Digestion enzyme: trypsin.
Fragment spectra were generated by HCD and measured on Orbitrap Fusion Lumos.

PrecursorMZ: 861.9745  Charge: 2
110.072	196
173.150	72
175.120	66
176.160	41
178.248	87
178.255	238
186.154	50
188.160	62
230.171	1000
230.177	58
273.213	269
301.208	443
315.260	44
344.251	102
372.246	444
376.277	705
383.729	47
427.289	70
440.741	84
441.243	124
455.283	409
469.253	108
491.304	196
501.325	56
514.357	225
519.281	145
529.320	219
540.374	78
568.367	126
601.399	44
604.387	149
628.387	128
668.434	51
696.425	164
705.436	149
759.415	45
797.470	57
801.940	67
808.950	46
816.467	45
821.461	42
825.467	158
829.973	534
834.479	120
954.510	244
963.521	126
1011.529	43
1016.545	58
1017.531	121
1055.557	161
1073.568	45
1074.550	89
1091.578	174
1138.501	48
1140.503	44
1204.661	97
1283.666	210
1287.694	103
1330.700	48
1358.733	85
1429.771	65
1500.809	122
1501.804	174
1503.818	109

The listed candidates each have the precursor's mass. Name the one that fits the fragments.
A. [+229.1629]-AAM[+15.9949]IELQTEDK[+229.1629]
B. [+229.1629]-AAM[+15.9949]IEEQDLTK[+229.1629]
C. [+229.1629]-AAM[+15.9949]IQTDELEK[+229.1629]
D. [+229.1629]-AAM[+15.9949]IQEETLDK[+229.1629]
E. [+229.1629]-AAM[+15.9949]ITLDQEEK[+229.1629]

D, i.e. [+229.1629]-AAM[+15.9949]IQEETLDK[+229.1629].

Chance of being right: 0.99
Identified fragments: 230.17 -> whole tag, 376.28 -> y1+, 829.97 -> precursor-CH4SO++, 372.25 -> b2+, 301.21 -> b1+, 455.28 -> b3-CH4SO+, 273.21 -> a1+, 954.51 -> b7-CH4SO+, 1283.67 -> b10-CH4SO+, 491.30 -> y2+, 1091.58 -> y7+, 696.43 -> b5-CH4SO+, 1055.56 -> b8-CH4SO+, 825.47 -> b6-CH4SO+, 705.44 -> y4+, 604.39 -> y3+, 519.28 -> b3+, 963.52 -> y6+, 568.37 -> b4-CH4SO+, 834.48 -> y5+, 344.25 -> a2+, 1204.66 -> y8+, 1074.55 -> y7-NH3+, 1358.73 -> y10-CH4SO+, 816.47 -> y5-H2O+, 1073.57 -> y7-H2O+